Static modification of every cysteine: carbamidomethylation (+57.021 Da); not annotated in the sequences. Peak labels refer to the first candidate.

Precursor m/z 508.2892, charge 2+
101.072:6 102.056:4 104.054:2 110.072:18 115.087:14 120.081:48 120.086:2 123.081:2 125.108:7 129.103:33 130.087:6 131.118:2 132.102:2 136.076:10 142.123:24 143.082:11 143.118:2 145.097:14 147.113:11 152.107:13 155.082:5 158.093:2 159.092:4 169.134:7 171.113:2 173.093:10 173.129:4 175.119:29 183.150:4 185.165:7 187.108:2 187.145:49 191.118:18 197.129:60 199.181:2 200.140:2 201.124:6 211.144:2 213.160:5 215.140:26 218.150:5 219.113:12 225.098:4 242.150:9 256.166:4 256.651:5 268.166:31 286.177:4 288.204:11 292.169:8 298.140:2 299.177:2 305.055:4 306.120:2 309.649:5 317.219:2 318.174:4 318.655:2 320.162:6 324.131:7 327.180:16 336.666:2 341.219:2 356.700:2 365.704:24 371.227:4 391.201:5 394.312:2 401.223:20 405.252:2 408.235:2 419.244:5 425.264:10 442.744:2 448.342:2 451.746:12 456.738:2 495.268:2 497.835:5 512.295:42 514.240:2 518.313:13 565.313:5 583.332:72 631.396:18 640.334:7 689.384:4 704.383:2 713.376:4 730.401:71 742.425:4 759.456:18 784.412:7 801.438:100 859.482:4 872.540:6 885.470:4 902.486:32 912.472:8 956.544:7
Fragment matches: imm(H) at 110.072 | imm(F) at 120.081 | int TA-CO at 145.097 | int TA-H2O at 155.082 | y1-NH3 at 158.093 | int TA at 173.093 | y1 at 175.119 | a2 at 187.145 | int AF-CO at 191.118 | b2-H2O at 197.129 | b2 at 215.140 | int AF at 219.113 | int SH at 225.098 | y4++ at 256.651 | b3-H2O at 268.166 | b3 at 286.177 | y2 at 288.204 | y5++ at 292.169 | int TAF at 320.162 | y6-H2O++ at 356.700 | y6++ at 365.704 | int TAFA at 391.201 | y7++ at 401.223 | y3-NH3 at 408.235 | y3 at 425.264 | y8-H2O++ at 442.744 | y8++ at 451.746 | y4-NH3 at 495.268 | y4 at 512.295 | y5 at 583.332 | y6-NH3 at 713.376 | y6 at 730.401 | y7-NH3 at 784.412 | y7 at 801.438 | y8 at 902.486
Sequence: LTAFASHIR (confidence 99%)
Protein match: Large ribosomal subunit protein mL53 (MRPL53, Q96EL3)
Species: Homo sapiens
Residues whose order the peaks leave open: none

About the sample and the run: The material is from Homo sapiens. Conditions of this sample: material: bladder tissue; method: LC-MS/MS, Q Exactive HF. Peptides were fragmented with HCD.